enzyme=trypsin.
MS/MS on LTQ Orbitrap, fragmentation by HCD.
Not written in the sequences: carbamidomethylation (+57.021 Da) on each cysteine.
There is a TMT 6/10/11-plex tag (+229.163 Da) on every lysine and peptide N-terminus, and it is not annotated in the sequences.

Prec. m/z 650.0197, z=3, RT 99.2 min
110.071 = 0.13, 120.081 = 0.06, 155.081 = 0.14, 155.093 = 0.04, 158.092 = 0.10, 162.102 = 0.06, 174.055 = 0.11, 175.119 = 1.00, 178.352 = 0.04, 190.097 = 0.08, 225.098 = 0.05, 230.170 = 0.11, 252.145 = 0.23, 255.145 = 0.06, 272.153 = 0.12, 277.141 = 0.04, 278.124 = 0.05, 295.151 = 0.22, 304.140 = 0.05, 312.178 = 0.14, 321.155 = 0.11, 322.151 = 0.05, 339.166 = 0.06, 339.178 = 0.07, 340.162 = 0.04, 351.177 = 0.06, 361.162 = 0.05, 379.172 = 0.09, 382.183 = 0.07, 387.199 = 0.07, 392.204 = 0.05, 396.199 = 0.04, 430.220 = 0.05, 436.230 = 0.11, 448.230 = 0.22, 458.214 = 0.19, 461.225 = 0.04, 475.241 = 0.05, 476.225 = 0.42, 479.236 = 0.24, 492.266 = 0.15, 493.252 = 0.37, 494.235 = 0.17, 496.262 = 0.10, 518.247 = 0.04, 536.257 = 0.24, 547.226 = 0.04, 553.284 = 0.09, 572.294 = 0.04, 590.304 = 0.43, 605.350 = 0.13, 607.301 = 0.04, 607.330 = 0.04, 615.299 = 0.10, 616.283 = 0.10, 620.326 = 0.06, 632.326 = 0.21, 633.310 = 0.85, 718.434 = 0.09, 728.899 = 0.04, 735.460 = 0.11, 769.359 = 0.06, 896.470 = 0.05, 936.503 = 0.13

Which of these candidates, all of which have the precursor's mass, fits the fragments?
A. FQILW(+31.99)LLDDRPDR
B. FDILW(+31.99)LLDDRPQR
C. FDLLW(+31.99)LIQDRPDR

FDLLW(+31.99)LIQDRPDR, choice C. Matched ions (b and y): 3 for A, 6 for B and 8 for C.

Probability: 90%
Ion assignments: 120.081: imm. F, 158.092: y_1-NH3, 175.119: y_1, 230.170: cleaved tag, 272.153: y_4++, 321.155: y_5-NH3++, 387.199: y_3, 492.266: b_2, 605.350: b_3, 607.301: y_9-NH3++, 718.434: b_4, 728.899: y_11++, 769.359: y_6-NH3, 936.503: b_5